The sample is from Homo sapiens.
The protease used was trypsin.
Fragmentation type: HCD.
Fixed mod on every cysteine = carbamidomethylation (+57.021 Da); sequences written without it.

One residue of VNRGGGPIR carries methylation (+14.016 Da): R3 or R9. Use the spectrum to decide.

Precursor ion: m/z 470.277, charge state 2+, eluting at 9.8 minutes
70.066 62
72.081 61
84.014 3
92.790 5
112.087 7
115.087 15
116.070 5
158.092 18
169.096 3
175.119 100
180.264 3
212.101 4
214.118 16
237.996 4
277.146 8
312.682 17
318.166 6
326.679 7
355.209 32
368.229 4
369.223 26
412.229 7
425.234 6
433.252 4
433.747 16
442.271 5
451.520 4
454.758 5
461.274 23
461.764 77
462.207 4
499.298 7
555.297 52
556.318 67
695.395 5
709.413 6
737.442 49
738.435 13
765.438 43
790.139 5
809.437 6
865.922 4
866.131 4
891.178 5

VNR[+14.0157]GGGPIR, with R3 as the site. Looking at y1 at 175.119, b6 at 555.297 and y6 at 556.318, the match is with R3, not with R9.

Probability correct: 0.99
Marked peaks:
175.119  y1
442.271  y4
499.298  y5
556.318  y6
214.118  b2
555.297  b6
326.679  b7^2
765.438  b8
158.092  y1-NH3
368.229  y3-NH3
709.413  y7-NH3
355.209  y7-NH3^2
412.229  y8-NH3^2
318.166  b7-NH3^2
737.442  a8
461.274  parent-H2O^2
461.764  parent-NH3^2
212.101  GGP internal
70.066  immonium P
72.081  immonium V
112.087  immonium R-NH3